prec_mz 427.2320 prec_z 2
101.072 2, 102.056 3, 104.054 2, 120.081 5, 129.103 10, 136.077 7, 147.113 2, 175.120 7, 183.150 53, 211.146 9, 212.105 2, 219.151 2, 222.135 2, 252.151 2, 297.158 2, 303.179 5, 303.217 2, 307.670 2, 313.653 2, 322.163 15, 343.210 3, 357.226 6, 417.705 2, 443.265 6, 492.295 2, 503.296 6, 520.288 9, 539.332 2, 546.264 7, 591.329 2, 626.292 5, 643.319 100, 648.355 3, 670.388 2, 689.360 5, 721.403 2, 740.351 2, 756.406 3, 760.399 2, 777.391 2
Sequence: PIPNEQR (confident, 99%)
Modifications: none | Molecular formula: C36H60N12O12 | Monoisotopic mass: 852.4454 Da | Explained intensity: 70% | Bonds covered: 5 of 6 | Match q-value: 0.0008 | Protein: Endonuclease, Uma2 (Restriction endonuclease fold) (DEACI_0237, A0A8S0WVI2) | Residues: 2-8 | Precursor neutral mass: 852.449 Da | Residues the ladder does not order: N4-E5
Annotation:
101.072 2 <imm. Q>, 102.056 3 <imm. E>, 104.054 2 <none>, 120.081 5 <none>, 129.103 10 <none>, 136.077 7 <none>, 147.113 2 <none>, 175.120 7 <y1+>, 183.150 53 <a2+>, 211.146 9 <b2+>, 212.105 2 <internal PN>, 219.151 2 <none>, 222.135 2 <none>, 252.151 2 <none>, 297.158 2 <none>, 303.179 5 <y2+>, 303.217 2 <none>, 307.670 2 <none>, 313.653 2 <y5-NH3++>, 322.163 15 <y5++>, 343.210 3 <none>, 357.226 6 <none>, 417.705 2 <none>, 443.265 6 <none>, 492.295 2 <none>, 503.296 6 <none>, 520.288 9 <none>, 539.332 2 <none>, 546.264 7 <y4+>, 591.329 2 <none>, 626.292 5 <y5-NH3+>, 643.319 100 <y5+>, 648.355 3 <none>, 670.388 2 <none>, 689.360 5 <none>, 721.403 2 <none>, 740.351 2 <none>, 756.406 3 <y6+>, 760.399 2 <none>, 777.391 2 <none>

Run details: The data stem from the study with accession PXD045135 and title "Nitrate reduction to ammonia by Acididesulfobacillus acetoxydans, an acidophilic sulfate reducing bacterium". Sampled organism(s): Acididesulfobacillus acetoxydans. Cells sonicated, proteins reduced, alkylated, captured by protein aggregation capture, trypsin digested, C8 cleanup; nanoLC EASY-nLC1000 C18 50 min gradient, Orbitrap Exploris 480 DDA, MaxQuant LFQ. Recorded for this sample: strain: DSM 29876; material: cells; medium: anoxic basal medium with glycerol and yeast extract; time: mid-exponential phase; treatment: nitrate as electron acceptor (20 mM nitrate). The sample was digested using trypsin. Mass spectrometer Orbitrap Exploris 480, fragmentation HCD.